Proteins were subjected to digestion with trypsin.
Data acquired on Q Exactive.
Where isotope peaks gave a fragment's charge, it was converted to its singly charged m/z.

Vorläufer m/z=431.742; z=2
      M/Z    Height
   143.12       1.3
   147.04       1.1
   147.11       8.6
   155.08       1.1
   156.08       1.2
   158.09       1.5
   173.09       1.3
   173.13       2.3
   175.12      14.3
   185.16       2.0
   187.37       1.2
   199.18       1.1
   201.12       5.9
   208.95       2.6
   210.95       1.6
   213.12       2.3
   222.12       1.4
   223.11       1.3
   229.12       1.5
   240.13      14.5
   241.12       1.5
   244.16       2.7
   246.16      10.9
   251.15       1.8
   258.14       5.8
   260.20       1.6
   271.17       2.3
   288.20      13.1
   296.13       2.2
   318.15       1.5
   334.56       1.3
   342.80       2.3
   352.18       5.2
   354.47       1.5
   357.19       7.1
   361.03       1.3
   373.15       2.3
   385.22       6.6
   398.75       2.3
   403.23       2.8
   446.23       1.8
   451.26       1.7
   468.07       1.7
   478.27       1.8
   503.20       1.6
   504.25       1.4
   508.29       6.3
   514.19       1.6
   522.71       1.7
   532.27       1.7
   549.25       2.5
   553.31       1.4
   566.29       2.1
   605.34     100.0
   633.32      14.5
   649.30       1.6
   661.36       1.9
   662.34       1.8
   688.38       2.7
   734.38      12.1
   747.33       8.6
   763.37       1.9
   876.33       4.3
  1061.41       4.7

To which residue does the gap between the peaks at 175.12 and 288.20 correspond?
Observed difference: 113.08. Matching residue: leucine or isoleucine (L/I). Residue mass: 113.08.

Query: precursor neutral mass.
The value is 861.469 Da, the product of (m/z − 1.00728) and 2.

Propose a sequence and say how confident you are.
KEPGYIR 99%

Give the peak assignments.
155.08  int. PG
158.09  y1-NH3
175.12  y1
240.13  b2-H2O
241.12  b2-NH3
258.14  b2
271.17  y2-NH3
288.20  y2
318.15  int. PGY
451.26  y3
508.29  y4
605.34  y5
734.38  y6